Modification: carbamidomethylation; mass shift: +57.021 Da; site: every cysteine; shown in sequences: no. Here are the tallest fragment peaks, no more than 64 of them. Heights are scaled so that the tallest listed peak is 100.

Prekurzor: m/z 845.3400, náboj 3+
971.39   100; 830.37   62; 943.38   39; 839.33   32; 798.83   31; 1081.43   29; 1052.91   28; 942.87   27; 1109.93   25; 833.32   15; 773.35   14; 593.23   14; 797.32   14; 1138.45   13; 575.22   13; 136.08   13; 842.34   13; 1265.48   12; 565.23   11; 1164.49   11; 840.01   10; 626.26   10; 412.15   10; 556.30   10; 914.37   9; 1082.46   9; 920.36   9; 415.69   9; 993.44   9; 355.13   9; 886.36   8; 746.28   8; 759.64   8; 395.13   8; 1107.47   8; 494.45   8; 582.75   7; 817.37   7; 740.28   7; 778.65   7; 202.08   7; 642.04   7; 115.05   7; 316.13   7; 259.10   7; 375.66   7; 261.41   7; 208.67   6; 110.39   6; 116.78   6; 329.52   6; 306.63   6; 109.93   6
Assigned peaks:
773.35,y9
830.37,y10 +G
415.69,y10++
993.44,y11 +Y
1107.47,y13 +GG
1164.49,y14 +G
582.75,y14++
626.26,y15++ +S
798.83,y20++
842.34,y21++ +S
914.37,y23++ +GS
942.87,y24++ +G
971.39,y25++ +G
1052.91,y26++ +Y
1081.43,y27++ +G
1109.93,y28++ +G
1138.45,y29++ +G
797.32,y31+++ +GG
202.08,b3 +SGG
259.10,b4 +G
316.13,b5 +G
593.23,b8 +GGY
355.13,b6-H2O
412.15,b7-H2O
575.22,b8-H2O
746.28,b11-H2O
833.32,b12-H2O
920.36,b13-H2O
1265.48,b18-H2O
565.23,a8
839.33,prec-H2O+++
115.05,internal GG
136.08,imm Y
943.38,y24++ isotope
Suggested sequence: SGGGGGGYGGGSSGGGSSSGGGYGGGSSSGGHK
Reliability: confident
Mods: none; Molecular formula: C97H144N36O45; Error: -4.1 ppm; Intensity explained: 82%; Source protein: Keratin, type I cytoskeletal 10 (KRT10, P13645); Organism: Homo sapiens; Neutral mass: 2532.998 Da; Order taken from the database: S1-G2, G11-S12, G14-S18, G25-K33

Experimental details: The analysed material came from Homo sapiens. Spectra were acquired by HCD fragmentation.